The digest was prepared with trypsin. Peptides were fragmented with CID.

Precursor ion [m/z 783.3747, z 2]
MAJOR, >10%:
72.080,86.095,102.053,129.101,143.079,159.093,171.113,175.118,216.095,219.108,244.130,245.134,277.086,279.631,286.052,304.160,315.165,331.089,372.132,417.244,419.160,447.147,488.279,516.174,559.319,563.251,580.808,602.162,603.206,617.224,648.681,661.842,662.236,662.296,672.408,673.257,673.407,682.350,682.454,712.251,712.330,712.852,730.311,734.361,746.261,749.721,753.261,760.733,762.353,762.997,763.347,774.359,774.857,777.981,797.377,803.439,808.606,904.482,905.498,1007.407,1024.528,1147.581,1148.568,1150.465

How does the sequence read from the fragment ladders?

Precursor: m/z 783.3747; charge: 2+; neutral mass: 1564.735 Da.

Here is the y series, read from the C-terminus and starting from water plus a proton (19.018):
y1 175.118: +156.100 = R
y2 304.160: +129.042 = E
y3 417.244: +113.084 = L/I
y4 488.279: +71.035 = A
y5 559.319: +71.040 = A
y6 672.408: +113.089 = L/I
y7 803.439: +131.031 = M
y8 904.482: +101.043 = T
y10 1147.581: +243.099 = maybe D + Q, or E + N, or G + W; order not shown
The whole peptide (MH+) lies 418.16 above the last y ion, matching residues left unassigned

For the b series, read from the N-terminus and start from a proton (1.007):
b2 143.079: +142.072 = a mass that would fit A + A
b4 419.160: +276.081 = maybe E + M(+15.99); order not shown
b6 662.236: +243.076 = maybe D + Q, or E + N; order not shown
b(n) 1007.407: +345.171 = residues left unassigned

From these steps alone: {142.072}{276.081}{243.076}TMLAALER. Leu and Ile weigh the same, so both are written L.

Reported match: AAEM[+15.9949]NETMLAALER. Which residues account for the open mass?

AA accounts for the 142.072 gap (calc. 142.074).
EM[+15.9949] accounts for the 276.081 gap (calc. 276.078).
NE accounts for the 243.076 gap (calc. 243.086).
Calculated mass 1564.723 Da; observed 1564.735 Da.

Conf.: 99%
Fragment ions:
* 559.32 = y5
* 304.16 = y2
* 904.48 = y8
* 774.86 = parent-NH3(2+)
* 803.44 = y7
* 488.28 = y4
* 516.17 = b5-NH3
* 746.26 = b7-NH3
* 277.09 = int EM[+15.9949]
* 774.36 = parent-H2O(2+)
* 417.24 = y3
* 86.10 = immonium L/I
* 419.16 = b4
* 672.41 = y6
* 143.08 = b2
* 712.33 = y12(2+)
* 175.12 = y1
* 1147.58 = y10
* 1007.41 = b9
* 102.05 = immonium E
* 662.24 = b6
* 244.13 = a3